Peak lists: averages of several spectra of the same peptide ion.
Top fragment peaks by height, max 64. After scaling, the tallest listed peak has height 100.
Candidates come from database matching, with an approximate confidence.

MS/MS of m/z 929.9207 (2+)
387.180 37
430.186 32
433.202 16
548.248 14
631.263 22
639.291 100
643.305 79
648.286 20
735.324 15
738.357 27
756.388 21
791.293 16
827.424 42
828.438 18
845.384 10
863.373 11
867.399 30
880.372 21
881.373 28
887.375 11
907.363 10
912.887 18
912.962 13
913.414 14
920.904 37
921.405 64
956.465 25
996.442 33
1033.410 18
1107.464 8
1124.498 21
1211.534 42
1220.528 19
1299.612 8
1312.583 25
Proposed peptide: VFDANTSQEEVFEDTK (99%)
Order taken from the database: F2-A4, F12-K16
Peak labels:
* 433.202 = b4
* 631.263 = b6-NH3
* 639.291 = y5
* 648.286 = b6
* 735.324 = b7
* 738.357 = y6
* 863.373 = b8
* 867.399 = y7
* 880.372 = y15++
* 920.904 = prec-H2O++
* 921.405 = prec-NH3++
* 996.442 = y8
* 1107.464 = y9-NH3
* 1124.498 = y9
* 1211.534 = y10
* 1220.528 = b11
* 1312.583 = y11

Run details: Organism: Zea mays. The peptide ions were fragmented by CID.